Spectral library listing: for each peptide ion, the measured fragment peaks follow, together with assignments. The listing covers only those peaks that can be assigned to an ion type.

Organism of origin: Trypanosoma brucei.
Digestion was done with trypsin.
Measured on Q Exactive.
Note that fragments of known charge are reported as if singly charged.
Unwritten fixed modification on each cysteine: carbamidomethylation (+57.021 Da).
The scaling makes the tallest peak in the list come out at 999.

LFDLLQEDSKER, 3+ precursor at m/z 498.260
101.071	109	imm(Q)
120.081	999	imm(F)
175.119	238	y1
201.124	443	internal DL-CO
229.119	263	internal DL
233.165	452	a2
242.150	115	internal LQ
261.161	73	b2
263.104	114	internal FD
304.162	56	y2
342.203	68	internal DLL
376.187	198	b3
437.206	113	y7-H2O^2+
446.214	63	y7^2+
519.290	226	y4
634.312	194	y5
763.357	474	y6
874.395	416	y7-NH3
891.416	556	y7
1004.500	510	y8
1117.590	122	y9
1232.611	253	y10
1379.680	163	y11
Probability correct: 0.99

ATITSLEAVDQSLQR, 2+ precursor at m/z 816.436
101.071	72	imm(Q)
102.055	105	imm(E)
173.092	134	b2
175.119	192	y1
187.144	87	internal TI-CO
197.128	69	internal TI-H2O
215.139	171	internal TI
216.098	99	internal QS
243.135	76	internal LE
244.093	178	internal DQ
268.166	243	b3-H2O
343.161	127	internal VDQ
369.212	63	b4-H2O
387.224	133	b4
456.245	85	b5-H2O
503.294	182	y4
569.328	83	b6-H2O
614.323	78	y5-NH3
631.352	458	y5
746.380	620	y6
845.448	593	y7
916.485	806	y8
1045.528	999	y9
1158.612	446	y10
1245.640	318	y11
1346.688	341	y12
Probability correct: 0.99

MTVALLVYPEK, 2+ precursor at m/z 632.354
102.056	128	imm(E)
104.053	283	imm(M)
129.103	480	y1-H2O
130.087	159	y1-NH3
136.076	637	imm(Y)
143.118	229	internal VA-CO
147.113	552	y1
171.113	159	internal VA
173.128	258	internal TV-CO
185.129	77	internal AL
185.164	81	internal LV-CO
199.180	181	internal LL-CO
201.124	270	internal TV
205.100	249	a2
213.160	86	internal LV
215.085	540	b2-H2O
227.103	171	internal PE
227.176	121	internal LL
233.095	215	b2
272.163	93	internal TVA
314.151	257	b3-H2O
373.209	999	y3
397.283	56	internal VALL
403.203	67	b4
536.270	300	y4
635.340	173	y5
748.421	256	y6
861.509	130	y7
1031.620	102	y9
Probability correct: 0.99

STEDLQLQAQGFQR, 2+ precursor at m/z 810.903
101.072	130	imm(Q)
102.056	52	imm(E)
120.081	148	imm(F)
161.092	116	a2
171.077	144	b2-H2O
175.119	350	y1
189.087	281	b2
201.123	84	internal DL-CO
229.119	96	internal DL
242.151	155	internal LQ
245.077	77	internal ED
300.120	116	b3-H2O
303.177	94	y2
340.153	45	internal EDL-H2O
346.125	78	internal TED
357.177	69	internal DLQ
358.163	79	internal EDL
415.148	130	b4-H2O
433.156	344	b4
507.268	437	y4
518.244	66	a5
546.245	100	b5
618.301	40	y5-NH3
635.325	265	y5
656.285	76	b6-H2O
689.339	65	y6-NH3
706.365	635	y6
817.398	160	y7-NH3
834.424	894	y7
947.509	999	y8
1058.529	120	y9-NH3
1075.566	762	y9
1188.638	76	y10
Probability correct: 0.99

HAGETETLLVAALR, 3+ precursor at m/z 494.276
102.055	143	imm(E)
110.072	226	imm(H)
112.088	81	imm(R-NH3)
158.093	103	y1-NH3
175.119	680	y1
209.103	120	b2
242.149	67	internal VAA
271.178	95	y2-NH3
359.240	199	y3
430.278	805	y4
496.216	102	b5
529.346	999	y5
625.255	176	b6
642.431	658	y6
708.294	593	b7-H2O
726.304	323	b7
755.515	81	y7
821.372	90	b8-H2O
839.390	266	b8
Probability correct: 0.99